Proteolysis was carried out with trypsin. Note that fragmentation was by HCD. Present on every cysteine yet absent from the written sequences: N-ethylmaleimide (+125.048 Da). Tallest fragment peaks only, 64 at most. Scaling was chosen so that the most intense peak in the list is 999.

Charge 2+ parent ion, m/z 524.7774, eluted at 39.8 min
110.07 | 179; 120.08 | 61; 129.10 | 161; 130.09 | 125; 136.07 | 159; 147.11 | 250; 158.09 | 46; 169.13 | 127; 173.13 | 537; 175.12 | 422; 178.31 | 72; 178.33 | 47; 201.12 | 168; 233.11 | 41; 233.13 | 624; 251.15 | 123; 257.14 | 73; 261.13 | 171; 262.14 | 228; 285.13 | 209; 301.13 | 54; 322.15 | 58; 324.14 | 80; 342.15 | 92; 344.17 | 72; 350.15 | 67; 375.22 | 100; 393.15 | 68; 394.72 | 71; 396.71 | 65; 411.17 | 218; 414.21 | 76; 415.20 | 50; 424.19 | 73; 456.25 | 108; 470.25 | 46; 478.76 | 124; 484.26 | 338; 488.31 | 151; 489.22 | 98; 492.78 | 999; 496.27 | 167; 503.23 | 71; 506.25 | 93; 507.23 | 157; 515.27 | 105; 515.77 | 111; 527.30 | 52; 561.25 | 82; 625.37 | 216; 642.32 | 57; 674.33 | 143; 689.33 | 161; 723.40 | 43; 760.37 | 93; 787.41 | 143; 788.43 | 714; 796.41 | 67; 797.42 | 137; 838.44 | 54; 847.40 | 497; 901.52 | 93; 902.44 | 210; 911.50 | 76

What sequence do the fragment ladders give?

Precursor m/z = 524.7774, charge = 2+, neutral mass = 1047.540 Da.

With water plus a proton (19.018) as the starting point, the y ladder from the C-terminus reads:
y1 147.11: +128.09 = K
y2 262.14: +115.03 = D
y3 375.22: +113.08 = L/I
y4 488.31: +113.09 = L/I
y5 625.37: +137.06 = H
y6 788.43: +163.06 = Y
y7 901.52: +113.09 = L/I
Between the last y ion and the whole peptide (MH+): 147.03 = M(+15.99)

b-ion series, N-terminus onward, starting at 1.007 (a proton):
b2 261.13: +260.12 = possibly L/I + M(+15.99), or P + Y (order not shown)
b3 424.19: +163.06 = Y
b4 561.25: +137.06 = H
b5 674.33: +113.08 = L/I
b6 787.41: +113.08 = L/I
b7 902.44: +115.03 = D
Mass difference, last b ion to MH+ minus H2O: 128.10 = K

The assignment is M[Oxidation]IYHLLDK, and calculation gives its mass as 1047.542 Da. The masses do not tell L from I, so that choice is not read from the ladders.

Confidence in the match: confident
Ion assignments: {"147.11": "y1", "262.14": "y2", "375.22": "y3", "488.31": "y4", "625.37": "y5", "788.43": "y6", "394.72": "y6++", "901.52": "y7", "261.13": "b2", "424.19": "b3", "561.25": "b4", "674.33": "b5", "787.41": "b6", "902.44": "b7", "129.10": "y1-H2O", "130.09": "y1-NH3", "838.44": "b7-CH4SO", "233.13": "a2", "492.78": "p-CH4SO++", "515.77": "p-H2O++", "414.21": "internal IYH", "527.30": "internal IYHL", "110.07": "Imm-H", "136.07": "Imm-Y"}